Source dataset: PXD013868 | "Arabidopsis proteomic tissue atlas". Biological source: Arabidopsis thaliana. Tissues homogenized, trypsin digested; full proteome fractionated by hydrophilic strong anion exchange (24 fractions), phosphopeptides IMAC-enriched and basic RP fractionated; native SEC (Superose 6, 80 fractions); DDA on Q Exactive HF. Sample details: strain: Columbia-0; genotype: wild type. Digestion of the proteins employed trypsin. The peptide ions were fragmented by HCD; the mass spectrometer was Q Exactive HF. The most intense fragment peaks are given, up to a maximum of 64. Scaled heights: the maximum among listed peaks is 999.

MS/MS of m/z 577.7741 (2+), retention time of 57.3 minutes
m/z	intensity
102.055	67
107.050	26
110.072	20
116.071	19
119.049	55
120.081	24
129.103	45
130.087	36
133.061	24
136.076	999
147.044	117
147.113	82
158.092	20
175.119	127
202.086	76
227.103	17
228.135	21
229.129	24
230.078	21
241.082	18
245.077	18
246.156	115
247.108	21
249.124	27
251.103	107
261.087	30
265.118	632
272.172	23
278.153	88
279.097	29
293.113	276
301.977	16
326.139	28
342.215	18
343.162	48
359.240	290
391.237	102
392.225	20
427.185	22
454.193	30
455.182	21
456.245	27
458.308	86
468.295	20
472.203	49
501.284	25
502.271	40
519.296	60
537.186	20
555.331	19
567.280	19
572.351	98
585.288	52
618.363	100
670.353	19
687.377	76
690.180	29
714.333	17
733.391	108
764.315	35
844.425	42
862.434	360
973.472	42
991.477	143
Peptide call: YEEDVQLMK
Reliability: near certain, 99%
Modifications: none; Chemical formula: C50H79N11O18S; Calculated monoisotopic mass: 1153.5325 Da; Precursor error: +1.0 ppm; Intensity explained: 66%; Stretches of unproven order: none
Peak identities:
102.055	67	immonium E
107.050	26	none
110.072	20	none
116.071	19	none
119.049	55	none
120.081	24	none
129.103	45	y1-H2O
130.087	36	y1-NH3
133.061	24	none
136.076	999	immonium Y
147.044	117	none
147.113	82	y1
158.092	20	none
175.119	127	none
202.086	76	none
227.103	17	none
228.135	21	internal VQ
229.129	24	none
230.078	21	none
241.082	18	none
245.077	18	internal ED
246.156	115	none
247.108	21	none
249.124	27	none
251.103	107	none
261.087	30	none
265.118	632	a2
272.172	23	none
278.153	88	y2
279.097	29	none
293.113	276	b2
301.977	16	none
326.139	28	none
342.215	18	none
343.162	48	internal DVQ
359.240	290	none
391.237	102	y3
392.225	20	none
427.185	22	none
454.193	30	none
455.182	21	none
456.245	27	internal DVQL
458.308	86	none
468.295	20	none
472.203	49	internal EDVQ
501.284	25	y4-H2O
502.271	40	y4-NH3
519.296	60	y4
537.186	20	b4
555.331	19	none
567.280	19	none
572.351	98	none
585.288	52	none
618.363	100	y5
670.353	19	none
687.377	76	none
690.180	29	none
714.333	17	none
733.391	108	y6
764.315	35	b6
844.425	42	y7-H2O
862.434	360	y7
973.472	42	y8-H2O
991.477	143	y8